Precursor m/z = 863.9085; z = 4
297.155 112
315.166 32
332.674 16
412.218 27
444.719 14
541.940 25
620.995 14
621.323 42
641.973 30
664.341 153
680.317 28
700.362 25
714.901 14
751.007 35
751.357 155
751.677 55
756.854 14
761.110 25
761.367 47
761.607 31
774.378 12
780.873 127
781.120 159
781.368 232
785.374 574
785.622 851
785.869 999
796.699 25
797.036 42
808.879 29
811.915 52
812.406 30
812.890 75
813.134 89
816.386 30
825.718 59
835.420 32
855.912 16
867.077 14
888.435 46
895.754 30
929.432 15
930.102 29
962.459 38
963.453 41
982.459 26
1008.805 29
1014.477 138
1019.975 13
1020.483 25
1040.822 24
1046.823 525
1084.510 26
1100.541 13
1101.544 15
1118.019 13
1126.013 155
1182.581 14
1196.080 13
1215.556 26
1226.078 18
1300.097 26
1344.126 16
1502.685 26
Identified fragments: 664.34 = y_6+; 332.67 = y_6++; 888.44 = y_8+; 444.72 = y_8++; 811.92 = y_14++; 962.46 = y_16++; 641.97 = y_16+++; 1019.98 = y_17++; 680.32 = y_17+++; 1126.01 = y_19++; 751.01 = y_19+++; 1226.08 = y_21++; 895.75 = y_23+++; 929.43 = y_24+++; 1014.48 = y_27+++; 1046.82 = y_28+++; 785.37 = y_28++++; 315.17 = b_3+; 412.22 = b_4+; 1040.82 = b_28+++; 297.16 = b_3-H2O+; 751.36 = b_8-NH3+; 785.62 = y_28++++ 13C; 785.87 = y_28++++ 13C2; 1020.48 = y_17++ 13C
Candidate: VSQPPGTTSFSLPDDWDNRTSYLHSPFSTGR [fairly confident, 90%]
PTMs: none
Elemental formula: C152H222N42O51
Calculated monoisotopic mass: 3451.6069 Da
Precursor error: -0.6 ppm
Backbone bonds with an ion: 12 of 30
Protein: Lysine-specific demethylase 5B (KDM5B, Q9UGL1)
Position in protein: 1304-1334
Observed mass: 3451.605 Da
Stretches of unproven order: V1-Q3, P5-T7, S9-F10, S11-L12, P13-D14, W16-D17, N18-L23, H24-S25, P26-S28, T29-R31

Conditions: Origin (species): Homo sapiens. Recorded for this sample: strain: U2OS; treatment: untreated; time: 0 h; extract: His10-SUMO-2 conjugate purification (denaturing). The proteins were cleaved with trypsin. Fragmentation: HCD.